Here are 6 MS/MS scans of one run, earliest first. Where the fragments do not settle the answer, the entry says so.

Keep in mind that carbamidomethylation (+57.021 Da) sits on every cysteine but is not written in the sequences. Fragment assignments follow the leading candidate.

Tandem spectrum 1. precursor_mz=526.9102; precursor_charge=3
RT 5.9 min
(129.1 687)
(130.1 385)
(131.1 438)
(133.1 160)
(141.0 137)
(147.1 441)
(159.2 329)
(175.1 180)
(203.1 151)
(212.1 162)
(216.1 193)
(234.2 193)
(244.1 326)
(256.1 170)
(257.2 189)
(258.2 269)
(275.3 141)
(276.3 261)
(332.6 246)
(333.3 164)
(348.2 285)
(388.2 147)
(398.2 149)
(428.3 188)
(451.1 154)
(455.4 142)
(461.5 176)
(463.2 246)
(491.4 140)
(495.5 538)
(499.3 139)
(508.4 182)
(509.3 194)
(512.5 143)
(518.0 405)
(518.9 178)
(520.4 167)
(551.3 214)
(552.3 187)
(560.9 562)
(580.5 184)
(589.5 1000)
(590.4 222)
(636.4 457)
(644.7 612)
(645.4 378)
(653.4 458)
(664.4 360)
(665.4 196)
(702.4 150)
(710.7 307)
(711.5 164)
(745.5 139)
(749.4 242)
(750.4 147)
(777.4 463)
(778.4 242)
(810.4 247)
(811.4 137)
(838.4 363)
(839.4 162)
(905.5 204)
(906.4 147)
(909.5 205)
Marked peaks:
- 129.1: y1-H2O
- 131.1: a2
- 141.0: b2-H2O
- 147.1: y1
- 159.2: b2
- 216.1: y2-H2O
- 234.2: y2
- 256.1: b3-H2O
- 348.2: y3
- 463.2: y4
- 512.5: y9^2+
- 560.9: y10^2+
- 589.5: y11^2+
- 653.4: y5 or y12^2+
- 664.4: b13-H2O^2+
- 710.7: y13^2+
- 838.4: y7
- 839.4: y7 iso1
- 909.5: y8
Best hit: ASDQGPNAGKW[Trp->Kynurenin]DNSK
Match confidence: 90%
Elemental formula: C64H99N21O26 | Calculated monoisotopic mass: 1577.7070 Da | Backbone bonds with an ion: 10 of 14 | Protein match: Oligopeptidase A (prlC, P27298) | Residues: 243-257 | Measured neutral mass: 1577.709 Da | Residues the ladder does not order: A1-S2, D3-Q4, G9-W11

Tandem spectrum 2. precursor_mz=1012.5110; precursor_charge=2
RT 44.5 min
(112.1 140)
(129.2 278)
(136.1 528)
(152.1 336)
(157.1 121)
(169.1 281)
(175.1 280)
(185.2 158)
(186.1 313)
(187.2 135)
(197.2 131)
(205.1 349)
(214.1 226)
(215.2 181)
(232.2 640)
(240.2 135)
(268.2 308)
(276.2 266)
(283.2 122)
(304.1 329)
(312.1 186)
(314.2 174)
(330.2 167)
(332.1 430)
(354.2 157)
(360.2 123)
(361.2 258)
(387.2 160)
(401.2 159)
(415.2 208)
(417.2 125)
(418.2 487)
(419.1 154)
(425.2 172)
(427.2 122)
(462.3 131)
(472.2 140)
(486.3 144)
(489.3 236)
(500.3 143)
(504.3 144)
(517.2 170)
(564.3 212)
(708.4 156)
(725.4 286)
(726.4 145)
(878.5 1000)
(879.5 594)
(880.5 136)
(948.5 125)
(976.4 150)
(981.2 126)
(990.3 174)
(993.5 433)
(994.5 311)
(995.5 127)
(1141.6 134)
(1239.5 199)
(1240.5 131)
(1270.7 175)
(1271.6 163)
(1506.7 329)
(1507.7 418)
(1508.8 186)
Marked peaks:
- 157.1: y1-H2O
- 175.1: y1
- 186.1: a2
- 197.2: b2-NH3
- 214.1: b2
- 232.2: y2
- 360.2: y3
- 361.2: b3
- 401.2: b4-NH3
- 417.2: y4
- 418.2: b4
- 419.1: b4 iso1
- 489.3: a5
- 500.3: b5-NH3
- 517.2: b5
- 564.3: y5
- 878.5: y8
- 879.5: y8 iso1
- 993.5: y9
- 994.5: y9 iso1
- 1239.5: y11
- 1240.5: y11 iso1
- 1506.7: y14
Best hit: NVM[Oxidation]GVPAVFVN[Deamidated]GKEFGQGR picked at isotope +1
Match confidence: 90%
Elemental formula: C89H139N25O27S | Calculated monoisotopic mass: 2021.9993 Da | Backbone bonds with an ion: 12 of 18 | Protein match: Alkyl hydroperoxide reductase subunit F (ahpF, P35340) | Residues: 167-185 | Measured neutral mass: 2023.007 Da (M+1 peak) | Residues the ladder does not order: N1-V2, P6-V8, F9-V10, G12-E14

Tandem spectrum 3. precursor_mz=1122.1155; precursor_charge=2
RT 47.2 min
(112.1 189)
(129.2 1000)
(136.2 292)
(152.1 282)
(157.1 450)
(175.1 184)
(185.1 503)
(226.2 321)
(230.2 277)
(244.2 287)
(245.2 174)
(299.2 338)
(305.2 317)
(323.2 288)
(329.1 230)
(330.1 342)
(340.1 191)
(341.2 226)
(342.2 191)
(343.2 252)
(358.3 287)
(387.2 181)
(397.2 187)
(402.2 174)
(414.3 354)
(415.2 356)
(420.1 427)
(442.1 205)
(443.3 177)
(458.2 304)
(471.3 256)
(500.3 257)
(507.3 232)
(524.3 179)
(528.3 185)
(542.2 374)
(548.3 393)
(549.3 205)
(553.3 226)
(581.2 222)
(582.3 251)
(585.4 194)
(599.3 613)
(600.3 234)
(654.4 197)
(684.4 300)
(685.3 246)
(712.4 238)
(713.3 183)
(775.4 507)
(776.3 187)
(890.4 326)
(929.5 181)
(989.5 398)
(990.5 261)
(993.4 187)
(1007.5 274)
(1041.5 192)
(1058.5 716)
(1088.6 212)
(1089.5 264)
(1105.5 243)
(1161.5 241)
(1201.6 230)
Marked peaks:
- 129.2: y1-H2O
- 157.1: a2
- 185.1: b2
- 230.2: y2-H2O
- 299.2: b3
- 305.2: y3
- 397.2: b4-NH3
- 402.2: y4-H2O
- 414.3: b4
- 420.1: y4
- 524.3: b5-H2O
- 542.2: b5
- 548.3: y5
- 581.2: b6-H2O
- 582.3: b6-NH3
- 599.3: b6
- 600.3: b6 iso1
- 684.4: a7
- 712.4: b7
- 775.4: y7
- 776.3: y7 iso1
- 890.4: y8
- 989.5: y9
- 990.5: y9 iso1
- 1041.5: b10
- 1088.6: y10
- 1201.6: y11
Best hit: ALNDKGITDILVVDNLKDGTK picked at isotope +1
Match confidence: 85%
Elemental formula: C97H168N26O34 | Calculated monoisotopic mass: 2241.2216 Da | Backbone bonds with an ion: 14 of 20 | Protein match: ADP-L-glycero-D-manno-heptose-6-epimerase (hldD, P67911) | Residues: 18-38 | Measured neutral mass: 2242.216 Da (M+1 peak) | Residues the ladder does not order: A1-L2, T8-I10, N15-L16, G19-K21

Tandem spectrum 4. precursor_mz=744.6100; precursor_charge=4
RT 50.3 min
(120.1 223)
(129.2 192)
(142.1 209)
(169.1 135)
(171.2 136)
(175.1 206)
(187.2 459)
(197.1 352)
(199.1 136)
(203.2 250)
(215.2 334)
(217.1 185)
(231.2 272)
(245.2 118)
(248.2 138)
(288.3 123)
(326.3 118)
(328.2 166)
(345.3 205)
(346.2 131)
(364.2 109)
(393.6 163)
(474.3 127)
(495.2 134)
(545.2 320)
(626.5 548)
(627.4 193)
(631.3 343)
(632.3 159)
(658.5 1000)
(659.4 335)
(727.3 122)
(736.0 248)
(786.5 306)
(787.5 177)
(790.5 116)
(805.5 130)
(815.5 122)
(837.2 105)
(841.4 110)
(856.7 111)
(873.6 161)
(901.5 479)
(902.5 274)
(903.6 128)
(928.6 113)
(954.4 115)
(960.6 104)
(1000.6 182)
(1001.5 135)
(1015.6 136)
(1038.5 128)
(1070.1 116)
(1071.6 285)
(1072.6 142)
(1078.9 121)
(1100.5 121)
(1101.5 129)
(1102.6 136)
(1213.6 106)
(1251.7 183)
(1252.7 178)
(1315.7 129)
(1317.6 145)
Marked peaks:
- 120.1: F immonium
- 175.1: y1
- 187.2: a2
- 197.1: b2-H2O
- 215.2: b2
- 288.3: y2
- 328.2: y3-NH3
- 345.3: y3
- 474.3: y4
- 545.2: y5
- 658.5: y12^2+ or y6
- 786.5: y7
- 787.5: y7 iso1
- 837.2: y15^2+
- 901.5: y8
- 902.5: y8 iso1
- 960.6: y17-H2O^2+
- 1000.6: y9
- 1001.5: y9 iso1
- 1038.5: b8
- 1071.6: y10
- 1072.6: y10 iso1
- 1251.7: b21^2+
- 1315.7: y12
Best hit: ITESEFLW[Dioxidation]QHNQDPM[Oxidation]AVDKLAEGIR
Match confidence: 80%
Measured neutral mass: 2974.411 Da

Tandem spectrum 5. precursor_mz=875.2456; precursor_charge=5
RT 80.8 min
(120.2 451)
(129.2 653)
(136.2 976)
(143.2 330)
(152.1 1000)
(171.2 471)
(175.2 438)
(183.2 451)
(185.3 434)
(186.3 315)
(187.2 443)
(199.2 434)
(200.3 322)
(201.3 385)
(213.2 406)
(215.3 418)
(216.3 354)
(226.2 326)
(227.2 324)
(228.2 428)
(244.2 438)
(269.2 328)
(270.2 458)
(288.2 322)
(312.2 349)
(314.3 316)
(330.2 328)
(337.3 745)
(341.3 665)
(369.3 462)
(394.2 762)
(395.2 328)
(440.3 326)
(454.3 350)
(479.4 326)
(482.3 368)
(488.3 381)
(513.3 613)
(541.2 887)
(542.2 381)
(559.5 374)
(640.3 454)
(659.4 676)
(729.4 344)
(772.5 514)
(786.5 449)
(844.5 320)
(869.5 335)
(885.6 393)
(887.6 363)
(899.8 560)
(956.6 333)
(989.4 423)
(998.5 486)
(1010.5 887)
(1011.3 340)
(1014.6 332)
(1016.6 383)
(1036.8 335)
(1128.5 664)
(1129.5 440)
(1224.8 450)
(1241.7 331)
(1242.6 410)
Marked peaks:
- 120.2: F immonium
- 136.2: Y immonium
- 175.2: y1
- 199.2: a2
- 659.4: y5
- 729.4: b7
- 772.5: y6
- 844.5: b8
- 885.6: y7
- 998.5: b20^2+ or b10-H2O
- 1014.6: y8
- 1016.6: b10
- 1128.5: y9
- 1224.8: y21^2+
- 1241.7: y10
Best hit: EPQGFVADATINTPNGVLVASGKHEDM[Oxidation]YTAINELINKLER picked at isotope +1
Match confidence: 55%
Runners-up: EPQGFVADATINTPN[Deamidated]GVLVASGKHEDM[Oxidation]YTAINELINKLER (confidence 25%); EPQGFVADATIN[Deamidated]TPNGVLVASGKHEDM[Oxidation]YTAINELINKLER (confidence 5%)
Protein match: Ribosome-associated factor Y (yfiA, P0AD51) | Residues: 44-83 | Measured neutral mass: 4371.192 Da (M+1 peak)

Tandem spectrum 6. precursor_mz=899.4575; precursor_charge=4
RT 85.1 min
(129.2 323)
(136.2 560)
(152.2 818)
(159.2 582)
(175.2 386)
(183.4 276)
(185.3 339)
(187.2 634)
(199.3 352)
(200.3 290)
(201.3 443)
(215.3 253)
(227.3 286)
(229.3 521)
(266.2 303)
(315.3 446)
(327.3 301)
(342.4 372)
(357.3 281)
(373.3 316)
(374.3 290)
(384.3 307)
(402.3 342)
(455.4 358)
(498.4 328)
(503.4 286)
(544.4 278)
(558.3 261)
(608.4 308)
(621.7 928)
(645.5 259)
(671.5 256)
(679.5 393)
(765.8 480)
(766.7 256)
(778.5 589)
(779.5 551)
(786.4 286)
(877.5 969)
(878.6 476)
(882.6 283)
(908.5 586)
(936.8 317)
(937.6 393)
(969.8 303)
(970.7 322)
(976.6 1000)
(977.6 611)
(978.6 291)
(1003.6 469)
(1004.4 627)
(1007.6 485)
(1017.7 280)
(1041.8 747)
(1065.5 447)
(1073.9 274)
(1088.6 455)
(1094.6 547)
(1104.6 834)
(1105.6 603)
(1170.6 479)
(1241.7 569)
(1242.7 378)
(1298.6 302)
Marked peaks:
- 136.2: Y immonium
- 175.2: y1
- 187.2: b2
- 315.3: b3
- 357.3: y4-NH3
- 374.3: y4
- 402.3: b4
- 558.3: a6
- 608.4: y6
- 679.5: y7
- 778.5: y8
- 786.4: b8
- 877.5: y9
- 878.6: y9 iso1
- 976.6: y10
- 977.6: y10 iso1
- 1003.6: y28^3+
- 1104.6: y11
- 1105.6: y11 iso1
- 1241.7: y12
- 1242.7: y12 iso1
Best hit: DAQSALTVSETTFGRDFNEALVHQVVVAYAAGAR picked at isotope +1
Match confidence: 80%
Runners-up: DAQSALTVSETTFGRDFNEALVHQ[Deamidated]VVVAYAAGAR (confidence 5%)
The 1 Da shift has two readings: isotope or deamidation.
Protein match: Large ribosomal subunit protein uL4 (rplD, P60725) | Residues: 7-40 | Measured neutral mass: 3593.801 Da (M+1 peak)

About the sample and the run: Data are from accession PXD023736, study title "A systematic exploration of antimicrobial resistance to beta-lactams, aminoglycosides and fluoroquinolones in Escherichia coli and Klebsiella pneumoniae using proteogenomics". Sample source (organism): Escherichia coli. The digest was prepared with trypsin. Instrument = Orbitrap Fusion Lumos; fragmentation = HCD. Fragment masses are of low resolution, good to about 0.5 m/z.